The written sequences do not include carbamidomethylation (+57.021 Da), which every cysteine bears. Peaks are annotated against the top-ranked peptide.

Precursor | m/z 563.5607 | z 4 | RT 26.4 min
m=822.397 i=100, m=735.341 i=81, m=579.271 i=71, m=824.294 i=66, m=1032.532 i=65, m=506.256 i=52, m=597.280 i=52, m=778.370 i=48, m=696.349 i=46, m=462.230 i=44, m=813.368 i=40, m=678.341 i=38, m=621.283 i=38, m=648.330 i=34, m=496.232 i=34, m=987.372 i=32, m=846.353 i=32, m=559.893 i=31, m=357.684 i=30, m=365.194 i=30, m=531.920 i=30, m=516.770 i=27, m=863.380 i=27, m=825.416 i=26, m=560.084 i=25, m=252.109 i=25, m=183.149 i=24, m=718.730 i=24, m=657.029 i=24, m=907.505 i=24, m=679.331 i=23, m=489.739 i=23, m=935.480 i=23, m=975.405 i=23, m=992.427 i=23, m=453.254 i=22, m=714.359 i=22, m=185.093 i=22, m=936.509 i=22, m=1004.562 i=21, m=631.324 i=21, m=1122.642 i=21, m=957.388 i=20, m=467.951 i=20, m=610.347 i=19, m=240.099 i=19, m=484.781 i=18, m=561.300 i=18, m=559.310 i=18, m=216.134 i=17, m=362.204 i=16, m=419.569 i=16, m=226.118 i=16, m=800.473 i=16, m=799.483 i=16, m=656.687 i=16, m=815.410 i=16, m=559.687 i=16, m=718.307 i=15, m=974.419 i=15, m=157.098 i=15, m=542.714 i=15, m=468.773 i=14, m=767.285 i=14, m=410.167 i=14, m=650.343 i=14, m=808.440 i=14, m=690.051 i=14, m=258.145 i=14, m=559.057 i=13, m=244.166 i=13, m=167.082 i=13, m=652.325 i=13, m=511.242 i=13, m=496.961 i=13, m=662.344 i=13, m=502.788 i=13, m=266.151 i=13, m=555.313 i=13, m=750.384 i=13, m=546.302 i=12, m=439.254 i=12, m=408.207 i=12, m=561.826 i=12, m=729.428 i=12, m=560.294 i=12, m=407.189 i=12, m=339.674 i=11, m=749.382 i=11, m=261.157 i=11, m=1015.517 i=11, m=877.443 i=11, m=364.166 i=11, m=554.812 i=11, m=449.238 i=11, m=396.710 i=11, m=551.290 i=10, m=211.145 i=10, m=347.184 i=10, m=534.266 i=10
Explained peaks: {"261.157": "y2", "462.230": "y4", "561.300": "y5", "648.330": "y6", "822.397": "y8", "935.480": "y9", "1032.532": "y10", "516.770": "y10²⁺", "656.687": "y18³⁺", "718.730": "y20³⁺", "185.093": "b2", "396.710": "b7²⁺", "453.254": "b8²⁺", "1004.562": "b9", "502.788": "b9²⁺", "546.302": "b10²⁺", "610.347": "b11²⁺", "1015.517": "y10-NH3", "167.082": "b2-H2O", "266.151": "b3-H2O", "157.098": "a2", "559.057": "prec-H2O⁴⁺", "559.310": "prec-NH3⁴⁺"}
Top candidate: PSVHSRQLVSKPLSSSVSNNK
Confidence: firm
Other possibilities: n/a
Modifications: none
Chemical formula: C95H163N31O32
Error: +2.5 ppm
Backbone bonds with an ion: 14 of 20
From protein: YTH domain-containing protein 1 (YTHDC1, Q96MU7)
Location: 62-82
Residues whose order the peaks leave open: H4-Q7, S18-N19, N20-K21

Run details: Organism(s): Homo sapiens. Experimental condition: strain: U2OS; treatment: hydroxyurea; time: 24 h; extract: His10-SUMO-2 conjugate purification (denaturing). The enzyme used for digestion was trypsin. Frag. method: HCD.